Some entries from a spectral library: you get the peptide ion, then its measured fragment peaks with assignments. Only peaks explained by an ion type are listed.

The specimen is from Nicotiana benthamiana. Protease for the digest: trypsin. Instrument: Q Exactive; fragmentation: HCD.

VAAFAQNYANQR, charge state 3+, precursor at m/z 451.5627
171.113	43	b2+
175.119	100	y1+
242.150	21	b3+
417.218	30	y3+
488.258	46	y4+
651.324	19	y5+
765.366	19	y6+
Reliability: confident, 99%

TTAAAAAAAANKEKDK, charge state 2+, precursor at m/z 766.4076
175.107	10	a2+
185.092	23	b2-H2O+
203.102	16	b2+
214.118	10	internal AAA
244.129	7	y2-H2O+
256.129	43	b3-H2O+
262.139	19	y2+
274.140	29	b3+
285.154	12	internal AAAA
315.167	9	internal TAAA
317.182	7	a4+
327.167	14	b4-H2O+
345.177	36	b4+
388.219	6	a5+
390.234	12	y3+
398.203	26	b5-H2O+
416.213	22	b5+
469.241	25	b6-H2O+
487.251	24	b6+
519.281	9	y4+
540.279	15	b7-H2O+
558.288	18	b7+
558.804	11	y11++
594.321	11	y12++
611.312	12	b8-H2O+
629.329	9	b8+
629.839	25	y13++
647.372	6	y5+
665.358	38	y14++
693.356	14	b15++
715.886	7	y15++
757.403	24	parent-H2O++
761.420	12	y6+
832.452	30	y7+
903.489	55	y8+
974.525	80	y9+
1045.562	95	y10+
1116.600	100	y11+
1142.588	10	b13+
1187.636	57	y12+
1258.676	23	y13+
1270.676	7	b14+
1329.712	15	y14+
Reliability: confident, 99%

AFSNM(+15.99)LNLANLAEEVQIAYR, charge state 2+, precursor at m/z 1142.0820
175.118	20	y1+
219.111	9	b2+
338.182	21	y2+
349.117	13	internal SNM(+15.99)
409.219	55	y3+
503.226	8	b5-CH4SO+
522.304	20	y4+
549.212	9	b5-H2O+
550.203	6	b5-NH3+
567.223	14	b5+
650.361	30	y5+
749.432	18	y6+
777.319	7	b7-NH3+
794.347	9	b7+
878.476	25	y7+
890.404	12	b8-NH3+
907.434	22	b8+
923.491	8	y16-H2O++
978.474	10	b9+
979.474	10	b9+ isotope
1007.520	36	y8+
1078.549	77	y9+
1188.570	7	b11-NH3+
1191.636	35	y10+
1205.597	10	b11+
1305.679	86	y11+
1376.719	100	y12+
1489.804	45	y13+
1586.797	11	y14-NH3+
1603.835	77	y14+
1616.757	8	b15-NH3+
1716.924	29	y15+
Reliability: probable, 90%